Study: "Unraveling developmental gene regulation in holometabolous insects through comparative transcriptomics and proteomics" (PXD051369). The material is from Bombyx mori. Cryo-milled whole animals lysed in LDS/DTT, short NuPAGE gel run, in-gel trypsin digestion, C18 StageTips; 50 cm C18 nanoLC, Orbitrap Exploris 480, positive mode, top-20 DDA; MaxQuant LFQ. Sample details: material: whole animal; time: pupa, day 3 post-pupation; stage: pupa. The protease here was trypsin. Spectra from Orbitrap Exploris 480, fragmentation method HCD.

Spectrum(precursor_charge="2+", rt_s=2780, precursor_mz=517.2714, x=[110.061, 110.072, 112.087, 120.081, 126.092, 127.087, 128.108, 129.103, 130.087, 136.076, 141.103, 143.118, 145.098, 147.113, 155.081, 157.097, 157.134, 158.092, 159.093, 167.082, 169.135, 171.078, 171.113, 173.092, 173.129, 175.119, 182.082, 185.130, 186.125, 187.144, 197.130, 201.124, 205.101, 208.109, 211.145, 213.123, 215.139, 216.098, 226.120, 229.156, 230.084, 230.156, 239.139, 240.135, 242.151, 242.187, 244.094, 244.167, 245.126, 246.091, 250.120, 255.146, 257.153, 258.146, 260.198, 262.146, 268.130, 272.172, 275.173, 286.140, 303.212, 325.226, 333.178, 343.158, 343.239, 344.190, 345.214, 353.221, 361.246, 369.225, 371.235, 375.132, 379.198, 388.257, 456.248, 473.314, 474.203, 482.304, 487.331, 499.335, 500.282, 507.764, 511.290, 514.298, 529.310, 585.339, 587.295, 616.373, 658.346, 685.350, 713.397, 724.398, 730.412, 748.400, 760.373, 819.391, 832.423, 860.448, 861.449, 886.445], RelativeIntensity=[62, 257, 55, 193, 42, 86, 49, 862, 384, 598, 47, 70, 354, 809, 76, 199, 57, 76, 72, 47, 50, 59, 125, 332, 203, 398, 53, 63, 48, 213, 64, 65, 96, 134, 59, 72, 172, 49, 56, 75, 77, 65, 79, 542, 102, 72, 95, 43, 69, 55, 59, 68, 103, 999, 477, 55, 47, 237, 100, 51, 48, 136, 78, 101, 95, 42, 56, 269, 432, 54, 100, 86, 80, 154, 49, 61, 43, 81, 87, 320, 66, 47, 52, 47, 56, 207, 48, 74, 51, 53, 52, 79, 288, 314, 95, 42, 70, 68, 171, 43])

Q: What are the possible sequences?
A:
1. ATMNEVLQK 0.99

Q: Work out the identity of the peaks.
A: 129.103 is y_1-H2O | 130.087 is y_1-NH3 | 145.098 is a_2 | 147.113 is y_1 | 155.081 is b_2-H2O | 173.092 is b_2 | 244.167 is y_4²⁺ | 258.146 is y_2-NH3 | 275.173 is y_2 | 371.235 is y_3-NH3 | 375.132 is internal MNE | 388.257 is y_3 | 456.248 is internal NEVL | 474.203 is internal MNEV | 487.331 is y_4 | 616.373 is y_5 | 730.412 is y_6 | 861.449 is y_7

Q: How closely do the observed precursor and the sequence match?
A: Compared with the calculated m/z (517.2710), the error amounts to +0.8 ppm.

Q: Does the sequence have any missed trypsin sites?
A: No, none.